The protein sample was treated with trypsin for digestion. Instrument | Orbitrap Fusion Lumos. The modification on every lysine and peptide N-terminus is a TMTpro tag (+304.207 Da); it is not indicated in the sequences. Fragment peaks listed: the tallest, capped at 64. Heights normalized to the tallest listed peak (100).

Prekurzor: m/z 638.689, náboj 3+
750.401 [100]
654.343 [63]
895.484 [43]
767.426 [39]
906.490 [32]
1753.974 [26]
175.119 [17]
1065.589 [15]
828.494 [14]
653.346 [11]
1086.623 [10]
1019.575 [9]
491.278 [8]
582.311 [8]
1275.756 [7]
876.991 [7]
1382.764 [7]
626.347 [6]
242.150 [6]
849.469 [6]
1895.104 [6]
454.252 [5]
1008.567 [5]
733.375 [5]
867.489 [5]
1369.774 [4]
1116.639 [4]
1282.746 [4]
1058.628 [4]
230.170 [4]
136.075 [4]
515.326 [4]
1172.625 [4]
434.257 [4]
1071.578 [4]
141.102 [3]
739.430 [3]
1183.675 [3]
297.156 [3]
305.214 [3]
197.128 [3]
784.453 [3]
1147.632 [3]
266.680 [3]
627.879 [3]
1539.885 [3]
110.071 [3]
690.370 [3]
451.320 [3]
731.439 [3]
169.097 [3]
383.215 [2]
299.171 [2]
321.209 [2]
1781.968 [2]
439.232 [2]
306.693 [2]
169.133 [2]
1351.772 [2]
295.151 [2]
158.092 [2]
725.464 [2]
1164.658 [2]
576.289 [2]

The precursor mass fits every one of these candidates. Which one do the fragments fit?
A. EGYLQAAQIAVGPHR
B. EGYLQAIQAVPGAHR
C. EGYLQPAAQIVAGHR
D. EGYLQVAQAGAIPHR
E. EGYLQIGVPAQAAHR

EGYLQIGVPAQAAHR, labeled E.

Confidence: almost certain, 99%
Fragment matches: y1 +R at 175.119 | y3 +AH at 383.215 | y4 +A at 454.252 | y5 +Q at 582.311 | y6 +A at 653.346 | y7 +P at 750.401 | y8 +V at 849.469 | y9 +G at 906.490 | y10 +I at 1019.575 | y11 +Q at 1147.632 | b1 +E at 434.257 | b2 +G at 491.278 | b3 +Y at 654.343 | b4 +L at 767.426 | b5 +Q at 895.484 | b6 +I at 1008.567 | b7 +G at 1065.589 | b8 +V at 1164.658 | y1-NH3 at 158.092 | y2-NH3 at 295.151 | y7-NH3 at 733.375 | a3 at 626.347 | a4 at 739.430 | a5 at 867.489 | int. PA-CO at 141.102 | int. PA at 169.097 | int. VP-CO at 169.133 | int. VP at 197.128 | int. LQ at 242.150 | int. PAQ at 297.156 | int. QIG at 299.171 | int. PAQAA at 439.232 | int. PAQAAH at 576.289 | imm. H at 110.071 | imm. Y at 136.075 | cleaved tag at 305.214